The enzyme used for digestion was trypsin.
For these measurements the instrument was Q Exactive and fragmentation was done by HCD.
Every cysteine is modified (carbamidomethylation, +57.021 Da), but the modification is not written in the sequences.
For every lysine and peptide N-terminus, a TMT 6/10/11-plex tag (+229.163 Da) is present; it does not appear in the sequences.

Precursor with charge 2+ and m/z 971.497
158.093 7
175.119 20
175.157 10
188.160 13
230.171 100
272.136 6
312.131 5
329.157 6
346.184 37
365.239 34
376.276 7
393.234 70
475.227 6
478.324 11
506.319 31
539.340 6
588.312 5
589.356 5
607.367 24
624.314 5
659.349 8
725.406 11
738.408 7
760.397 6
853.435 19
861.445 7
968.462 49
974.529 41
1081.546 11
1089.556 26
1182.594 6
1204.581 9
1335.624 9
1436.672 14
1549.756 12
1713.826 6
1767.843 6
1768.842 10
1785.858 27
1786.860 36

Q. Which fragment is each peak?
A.
  175.119 y1+
  346.184 y3+
  475.227 y4+
  588.312 y5+
  659.349 y6+
  760.397 y7+
  861.445 y8+
  974.529 y9+
  1089.556 y10+
  1204.581 y11+
  1335.624 y12+
  1436.672 y13+
  1549.756 y14+
  393.234 b1+
  506.319 b2+
  607.367 b3+
  738.408 b4+
  853.435 b5+
  968.462 b6+
  1081.546 b7+
  1182.594 b8+
  158.093 y1-NH3+
  272.136 y2-NH3+
  329.157 y3-NH3+
  589.356 b3-H2O+
  365.239 a1+
  478.324 a2+
  230.171 cleaved tag

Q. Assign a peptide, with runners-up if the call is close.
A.
#1 YLTMDDLTTALEGNR - 99%

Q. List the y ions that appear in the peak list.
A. y1, y3, y4, y5, y6, y7, y8, y9, y10, y11, y12, y13 and y14.

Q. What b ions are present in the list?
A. b1, b2, b3, b4, b5, b6, b7 and b8.

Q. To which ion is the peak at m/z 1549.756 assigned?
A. The ion at m/z 1549.756 is y14+, corresponding to the last 14 residues (LTMDDLTTALEGNR), charge 1+.